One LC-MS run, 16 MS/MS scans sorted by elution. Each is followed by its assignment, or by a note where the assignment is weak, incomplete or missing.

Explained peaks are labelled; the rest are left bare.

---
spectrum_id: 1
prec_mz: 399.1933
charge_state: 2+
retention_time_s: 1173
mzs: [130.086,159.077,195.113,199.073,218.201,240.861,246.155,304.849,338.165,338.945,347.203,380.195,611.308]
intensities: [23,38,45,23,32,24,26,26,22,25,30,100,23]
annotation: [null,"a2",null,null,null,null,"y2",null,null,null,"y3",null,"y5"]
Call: GETYTAR
Estimated probability: 0.95
Next best: none
Share of listed intensity explained: 27%

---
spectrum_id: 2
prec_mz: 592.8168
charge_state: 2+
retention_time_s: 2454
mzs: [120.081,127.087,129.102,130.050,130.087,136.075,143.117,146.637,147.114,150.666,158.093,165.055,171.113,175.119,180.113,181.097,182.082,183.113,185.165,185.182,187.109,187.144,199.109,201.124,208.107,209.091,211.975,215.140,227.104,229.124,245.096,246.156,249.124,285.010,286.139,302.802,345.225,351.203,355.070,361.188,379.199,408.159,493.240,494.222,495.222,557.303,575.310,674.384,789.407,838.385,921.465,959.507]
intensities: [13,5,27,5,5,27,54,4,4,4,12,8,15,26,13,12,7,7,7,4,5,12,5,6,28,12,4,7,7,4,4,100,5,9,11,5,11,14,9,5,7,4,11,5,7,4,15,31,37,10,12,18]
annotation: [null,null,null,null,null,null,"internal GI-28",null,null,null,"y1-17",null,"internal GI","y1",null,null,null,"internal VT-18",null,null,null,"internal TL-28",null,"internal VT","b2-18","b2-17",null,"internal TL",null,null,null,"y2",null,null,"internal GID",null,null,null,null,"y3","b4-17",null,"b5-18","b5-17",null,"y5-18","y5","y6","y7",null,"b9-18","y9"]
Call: QPGIDVTLDAR
Estimated probability: 0.99
Next best: none
Share of listed intensity explained: 64%

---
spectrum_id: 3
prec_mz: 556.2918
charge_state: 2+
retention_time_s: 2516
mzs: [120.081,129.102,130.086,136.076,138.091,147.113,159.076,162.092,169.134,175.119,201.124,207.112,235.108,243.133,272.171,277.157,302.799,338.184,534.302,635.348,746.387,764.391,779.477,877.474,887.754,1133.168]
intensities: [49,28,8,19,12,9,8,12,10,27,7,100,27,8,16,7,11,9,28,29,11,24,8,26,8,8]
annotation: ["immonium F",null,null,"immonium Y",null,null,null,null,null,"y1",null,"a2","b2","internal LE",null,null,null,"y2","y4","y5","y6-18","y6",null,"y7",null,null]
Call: SFLETPVYR
Estimated probability: 0.99
Next best: none
Share of listed intensity explained: 70%

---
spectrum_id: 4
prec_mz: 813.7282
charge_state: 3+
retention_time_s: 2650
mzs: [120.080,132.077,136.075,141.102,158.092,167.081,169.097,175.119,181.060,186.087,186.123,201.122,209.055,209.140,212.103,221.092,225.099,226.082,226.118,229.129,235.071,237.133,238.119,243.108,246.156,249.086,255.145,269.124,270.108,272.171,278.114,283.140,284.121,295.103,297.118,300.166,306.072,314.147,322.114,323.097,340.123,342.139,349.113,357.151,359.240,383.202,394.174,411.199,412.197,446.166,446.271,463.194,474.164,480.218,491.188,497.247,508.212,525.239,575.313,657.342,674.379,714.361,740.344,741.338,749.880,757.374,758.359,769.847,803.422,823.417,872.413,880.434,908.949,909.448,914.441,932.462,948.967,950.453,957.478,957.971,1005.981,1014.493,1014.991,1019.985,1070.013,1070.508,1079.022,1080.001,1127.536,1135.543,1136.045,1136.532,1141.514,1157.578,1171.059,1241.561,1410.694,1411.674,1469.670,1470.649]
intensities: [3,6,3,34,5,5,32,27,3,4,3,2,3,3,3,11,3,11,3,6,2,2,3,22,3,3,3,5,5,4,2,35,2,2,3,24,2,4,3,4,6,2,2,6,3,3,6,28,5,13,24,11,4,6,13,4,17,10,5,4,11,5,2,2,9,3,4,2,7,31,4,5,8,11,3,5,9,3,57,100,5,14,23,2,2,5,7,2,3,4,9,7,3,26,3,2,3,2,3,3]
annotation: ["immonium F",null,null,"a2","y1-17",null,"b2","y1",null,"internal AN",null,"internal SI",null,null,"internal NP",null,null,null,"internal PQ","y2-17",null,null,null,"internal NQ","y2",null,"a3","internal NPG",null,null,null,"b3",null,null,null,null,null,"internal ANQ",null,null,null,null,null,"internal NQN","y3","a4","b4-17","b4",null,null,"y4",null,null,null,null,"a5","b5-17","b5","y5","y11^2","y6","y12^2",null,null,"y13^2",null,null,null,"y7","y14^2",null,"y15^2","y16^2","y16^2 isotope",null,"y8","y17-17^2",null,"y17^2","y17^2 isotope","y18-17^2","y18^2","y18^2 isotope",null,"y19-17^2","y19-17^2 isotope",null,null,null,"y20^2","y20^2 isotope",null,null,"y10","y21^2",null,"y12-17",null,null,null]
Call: PANQNPGNFANRPQEEVESIAR as its M+1 isotope
Estimated probability: 0.30
Next best: PANQNPGN(deam)FANRPQEEVESIAR, 0.30; PANQN(deam)PGNFANRPQEEVESIAR, 0.10

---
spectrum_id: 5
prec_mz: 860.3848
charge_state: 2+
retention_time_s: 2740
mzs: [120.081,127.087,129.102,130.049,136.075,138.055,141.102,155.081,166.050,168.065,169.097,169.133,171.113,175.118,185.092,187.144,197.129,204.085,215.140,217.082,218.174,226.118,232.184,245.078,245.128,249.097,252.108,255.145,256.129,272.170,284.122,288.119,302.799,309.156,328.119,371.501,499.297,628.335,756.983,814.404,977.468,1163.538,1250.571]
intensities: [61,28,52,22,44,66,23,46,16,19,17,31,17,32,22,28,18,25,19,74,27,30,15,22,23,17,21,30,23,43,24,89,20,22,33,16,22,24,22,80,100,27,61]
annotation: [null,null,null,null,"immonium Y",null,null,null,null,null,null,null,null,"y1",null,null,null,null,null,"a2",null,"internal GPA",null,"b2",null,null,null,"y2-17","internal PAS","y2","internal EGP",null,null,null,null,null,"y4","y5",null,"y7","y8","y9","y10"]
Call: DEGPASWYGEENLPR
Estimated probability: 0.99
Next best: none
Share of listed intensity explained: 44%

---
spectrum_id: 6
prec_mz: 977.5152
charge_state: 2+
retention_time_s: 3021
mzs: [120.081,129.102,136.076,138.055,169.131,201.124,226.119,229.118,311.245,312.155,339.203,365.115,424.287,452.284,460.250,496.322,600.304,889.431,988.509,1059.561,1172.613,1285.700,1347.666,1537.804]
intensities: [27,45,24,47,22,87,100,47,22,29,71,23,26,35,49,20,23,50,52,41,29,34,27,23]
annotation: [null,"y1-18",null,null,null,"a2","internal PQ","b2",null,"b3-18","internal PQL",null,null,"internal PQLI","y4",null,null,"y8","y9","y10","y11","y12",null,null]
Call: DLTNPQLIAVTDNVNQAK
Estimated probability: 0.90
Next best: none
Share of listed intensity explained: 70%

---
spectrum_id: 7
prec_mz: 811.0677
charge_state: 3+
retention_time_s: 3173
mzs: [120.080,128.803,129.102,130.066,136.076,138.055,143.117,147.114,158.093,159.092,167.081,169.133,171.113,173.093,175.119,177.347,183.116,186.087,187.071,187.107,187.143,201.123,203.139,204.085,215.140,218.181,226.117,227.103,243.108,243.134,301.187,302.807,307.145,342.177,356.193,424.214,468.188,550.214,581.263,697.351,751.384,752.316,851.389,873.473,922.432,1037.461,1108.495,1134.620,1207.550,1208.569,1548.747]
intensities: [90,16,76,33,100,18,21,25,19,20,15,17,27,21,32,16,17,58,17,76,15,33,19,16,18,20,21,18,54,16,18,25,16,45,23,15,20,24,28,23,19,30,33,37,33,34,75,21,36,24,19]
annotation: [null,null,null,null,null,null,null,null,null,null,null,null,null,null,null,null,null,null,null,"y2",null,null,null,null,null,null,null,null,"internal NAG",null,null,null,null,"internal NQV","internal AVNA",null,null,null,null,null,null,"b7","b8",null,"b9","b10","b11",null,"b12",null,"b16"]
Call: DGVDVEHVADAVNAGVLGNANQVAP
Estimated probability: 0.90
Next best: none
Share of listed intensity explained: 30%

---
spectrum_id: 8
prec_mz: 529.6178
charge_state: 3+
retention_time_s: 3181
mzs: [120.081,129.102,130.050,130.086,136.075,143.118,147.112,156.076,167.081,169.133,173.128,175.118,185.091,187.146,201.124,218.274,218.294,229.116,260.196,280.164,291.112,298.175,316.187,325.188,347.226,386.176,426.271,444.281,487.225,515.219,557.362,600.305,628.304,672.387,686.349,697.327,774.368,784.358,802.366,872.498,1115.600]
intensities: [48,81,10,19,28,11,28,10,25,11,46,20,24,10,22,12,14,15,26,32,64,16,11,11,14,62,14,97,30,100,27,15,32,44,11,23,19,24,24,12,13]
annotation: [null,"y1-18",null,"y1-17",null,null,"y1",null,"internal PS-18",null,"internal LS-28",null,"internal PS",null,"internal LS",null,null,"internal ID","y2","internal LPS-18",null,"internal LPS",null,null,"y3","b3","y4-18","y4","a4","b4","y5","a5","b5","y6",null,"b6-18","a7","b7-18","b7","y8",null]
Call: RNDELSSIDLPSLK
Estimated probability: 0.99
Next best: none
Share of listed intensity explained: 75%

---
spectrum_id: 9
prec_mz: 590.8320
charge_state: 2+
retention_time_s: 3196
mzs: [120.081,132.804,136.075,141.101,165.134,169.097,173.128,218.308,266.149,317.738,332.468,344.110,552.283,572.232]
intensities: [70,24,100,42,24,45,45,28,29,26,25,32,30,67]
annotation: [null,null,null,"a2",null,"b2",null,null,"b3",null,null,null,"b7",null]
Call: APPAAGSPSLTVL
Estimated probability: 0.55
Next best: none

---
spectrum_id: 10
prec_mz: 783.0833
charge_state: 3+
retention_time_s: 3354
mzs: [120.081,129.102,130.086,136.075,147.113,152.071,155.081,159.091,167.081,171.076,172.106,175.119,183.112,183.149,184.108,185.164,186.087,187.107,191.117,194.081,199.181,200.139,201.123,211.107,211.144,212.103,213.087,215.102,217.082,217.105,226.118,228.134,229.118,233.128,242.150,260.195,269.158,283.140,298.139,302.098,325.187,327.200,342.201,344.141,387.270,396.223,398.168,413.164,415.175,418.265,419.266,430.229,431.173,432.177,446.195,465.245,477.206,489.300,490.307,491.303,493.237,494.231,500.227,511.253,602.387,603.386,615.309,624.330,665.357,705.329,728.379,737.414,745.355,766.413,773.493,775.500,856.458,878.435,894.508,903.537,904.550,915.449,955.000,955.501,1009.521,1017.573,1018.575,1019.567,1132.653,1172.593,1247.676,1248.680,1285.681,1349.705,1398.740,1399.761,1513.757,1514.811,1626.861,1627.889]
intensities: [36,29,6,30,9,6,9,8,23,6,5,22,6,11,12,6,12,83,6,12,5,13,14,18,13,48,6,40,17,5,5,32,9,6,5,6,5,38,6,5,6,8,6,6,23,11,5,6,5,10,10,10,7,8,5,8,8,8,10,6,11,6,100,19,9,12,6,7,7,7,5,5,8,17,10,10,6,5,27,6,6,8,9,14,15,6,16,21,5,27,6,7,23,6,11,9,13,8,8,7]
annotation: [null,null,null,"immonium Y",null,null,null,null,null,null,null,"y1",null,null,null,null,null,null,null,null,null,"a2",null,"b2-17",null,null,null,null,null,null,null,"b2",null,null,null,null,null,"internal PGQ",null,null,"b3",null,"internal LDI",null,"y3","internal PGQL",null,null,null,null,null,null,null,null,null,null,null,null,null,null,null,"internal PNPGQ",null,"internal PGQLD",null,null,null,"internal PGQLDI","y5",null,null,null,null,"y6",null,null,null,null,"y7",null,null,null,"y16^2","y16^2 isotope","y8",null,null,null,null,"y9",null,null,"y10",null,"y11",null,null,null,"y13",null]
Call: VQPNPGQLDIIYDKTYDIVR
Estimated probability: 0.99
Next best: none
Share of listed intensity explained: 30%

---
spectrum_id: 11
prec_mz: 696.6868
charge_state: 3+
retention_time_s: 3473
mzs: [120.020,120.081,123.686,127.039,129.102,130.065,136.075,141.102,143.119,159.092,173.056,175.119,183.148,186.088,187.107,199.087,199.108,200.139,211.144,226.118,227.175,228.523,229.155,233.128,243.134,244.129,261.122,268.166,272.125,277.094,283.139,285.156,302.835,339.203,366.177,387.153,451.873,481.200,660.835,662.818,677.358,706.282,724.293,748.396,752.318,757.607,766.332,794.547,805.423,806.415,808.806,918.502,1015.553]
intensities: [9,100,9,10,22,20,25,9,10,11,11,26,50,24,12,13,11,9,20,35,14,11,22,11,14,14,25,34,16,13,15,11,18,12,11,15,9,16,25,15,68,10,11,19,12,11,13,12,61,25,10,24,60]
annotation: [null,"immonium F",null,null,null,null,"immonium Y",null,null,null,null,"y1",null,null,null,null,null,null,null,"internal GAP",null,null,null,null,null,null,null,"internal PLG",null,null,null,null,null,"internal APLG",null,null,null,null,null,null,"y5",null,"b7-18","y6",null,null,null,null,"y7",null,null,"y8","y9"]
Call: FGSEYGTFLAPLGAPYIER
Estimated probability: 0.90
Next best: none
Share of listed intensity explained: 43%

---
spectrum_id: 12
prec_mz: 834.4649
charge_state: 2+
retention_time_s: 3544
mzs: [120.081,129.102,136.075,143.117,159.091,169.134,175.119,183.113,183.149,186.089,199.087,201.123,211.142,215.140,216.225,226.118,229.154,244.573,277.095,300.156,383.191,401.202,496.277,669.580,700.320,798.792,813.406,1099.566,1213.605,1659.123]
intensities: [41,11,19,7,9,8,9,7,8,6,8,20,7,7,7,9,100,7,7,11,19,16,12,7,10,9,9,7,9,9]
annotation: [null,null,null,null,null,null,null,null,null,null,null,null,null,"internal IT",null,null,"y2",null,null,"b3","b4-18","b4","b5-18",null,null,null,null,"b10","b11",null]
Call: DAITLLKNDDNILPL
Estimated probability: 0.90
Next best: none
Share of listed intensity explained: 43%

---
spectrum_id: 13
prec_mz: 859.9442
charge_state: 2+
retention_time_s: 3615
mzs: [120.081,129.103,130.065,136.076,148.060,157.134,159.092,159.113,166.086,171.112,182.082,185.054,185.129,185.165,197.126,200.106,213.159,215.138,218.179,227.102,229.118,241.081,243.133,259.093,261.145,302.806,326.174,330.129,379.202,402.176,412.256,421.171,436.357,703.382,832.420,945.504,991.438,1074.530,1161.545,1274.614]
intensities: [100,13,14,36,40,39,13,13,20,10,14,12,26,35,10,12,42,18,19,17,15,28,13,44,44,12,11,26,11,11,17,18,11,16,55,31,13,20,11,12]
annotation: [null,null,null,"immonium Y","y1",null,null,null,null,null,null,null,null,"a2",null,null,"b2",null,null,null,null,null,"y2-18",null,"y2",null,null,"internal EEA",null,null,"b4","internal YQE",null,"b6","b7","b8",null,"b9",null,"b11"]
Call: VLAQYQEIEEALALE
Estimated probability: 0.99
Next best: none
Share of listed intensity explained: 44%

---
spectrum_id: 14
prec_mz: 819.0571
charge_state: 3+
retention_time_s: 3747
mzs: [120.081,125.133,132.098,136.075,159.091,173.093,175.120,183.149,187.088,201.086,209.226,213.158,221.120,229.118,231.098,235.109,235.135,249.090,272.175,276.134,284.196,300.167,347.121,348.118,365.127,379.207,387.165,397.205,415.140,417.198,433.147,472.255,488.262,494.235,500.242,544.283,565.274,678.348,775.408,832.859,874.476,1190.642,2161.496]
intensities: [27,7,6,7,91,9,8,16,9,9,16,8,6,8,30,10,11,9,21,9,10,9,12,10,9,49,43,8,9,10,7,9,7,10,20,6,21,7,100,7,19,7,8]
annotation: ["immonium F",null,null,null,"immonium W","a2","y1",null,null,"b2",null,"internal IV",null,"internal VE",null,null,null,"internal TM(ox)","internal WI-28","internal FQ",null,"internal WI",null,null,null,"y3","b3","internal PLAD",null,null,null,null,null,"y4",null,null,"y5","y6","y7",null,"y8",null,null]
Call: AEWIVEDFQSGATM(ox)VPLADFGR
Estimated probability: 0.90
Next best: none
Share of listed intensity explained: 65%

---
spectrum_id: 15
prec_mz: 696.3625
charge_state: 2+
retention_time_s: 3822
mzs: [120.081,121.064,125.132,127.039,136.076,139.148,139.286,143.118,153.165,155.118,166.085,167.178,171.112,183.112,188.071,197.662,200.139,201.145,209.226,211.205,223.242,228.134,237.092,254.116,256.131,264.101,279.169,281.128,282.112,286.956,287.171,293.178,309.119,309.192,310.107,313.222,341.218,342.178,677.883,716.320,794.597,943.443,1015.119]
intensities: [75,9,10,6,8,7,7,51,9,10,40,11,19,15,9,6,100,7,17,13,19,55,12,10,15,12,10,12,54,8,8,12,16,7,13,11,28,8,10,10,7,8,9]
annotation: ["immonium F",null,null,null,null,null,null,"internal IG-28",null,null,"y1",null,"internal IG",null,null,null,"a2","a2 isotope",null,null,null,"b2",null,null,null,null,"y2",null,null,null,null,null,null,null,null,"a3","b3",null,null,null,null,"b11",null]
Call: NLIGGGSGTEGLGLF
Estimated probability: 0.80
Next best: none

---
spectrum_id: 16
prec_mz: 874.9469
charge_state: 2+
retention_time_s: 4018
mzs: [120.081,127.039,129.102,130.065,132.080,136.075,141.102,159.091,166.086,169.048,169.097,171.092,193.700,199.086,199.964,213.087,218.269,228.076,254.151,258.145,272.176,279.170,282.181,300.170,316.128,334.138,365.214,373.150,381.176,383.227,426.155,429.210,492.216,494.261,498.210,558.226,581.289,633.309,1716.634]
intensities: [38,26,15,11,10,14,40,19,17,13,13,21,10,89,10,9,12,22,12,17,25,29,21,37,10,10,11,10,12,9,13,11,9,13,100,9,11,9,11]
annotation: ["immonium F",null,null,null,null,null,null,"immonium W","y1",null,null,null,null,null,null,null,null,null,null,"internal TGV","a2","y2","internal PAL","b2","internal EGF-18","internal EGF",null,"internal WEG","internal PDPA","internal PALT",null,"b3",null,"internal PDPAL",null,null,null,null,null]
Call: IWEGFSPDPALTGVLF
Estimated probability: 0.85
Next best: none
Share of listed intensity explained: 36%

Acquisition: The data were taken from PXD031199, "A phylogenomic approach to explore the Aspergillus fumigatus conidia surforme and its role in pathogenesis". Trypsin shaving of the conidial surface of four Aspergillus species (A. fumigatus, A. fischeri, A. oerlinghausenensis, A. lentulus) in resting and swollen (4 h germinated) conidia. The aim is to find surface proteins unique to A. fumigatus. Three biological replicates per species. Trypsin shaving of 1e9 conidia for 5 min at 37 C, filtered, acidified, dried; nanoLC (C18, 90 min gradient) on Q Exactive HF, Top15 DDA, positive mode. Experimental condition: material: conidial surface peptides (trypsin shaving); medium: potato dextrose agar. Proteolysis: trypsin. Tandem mass spectra were obtained on Q Exactive HF.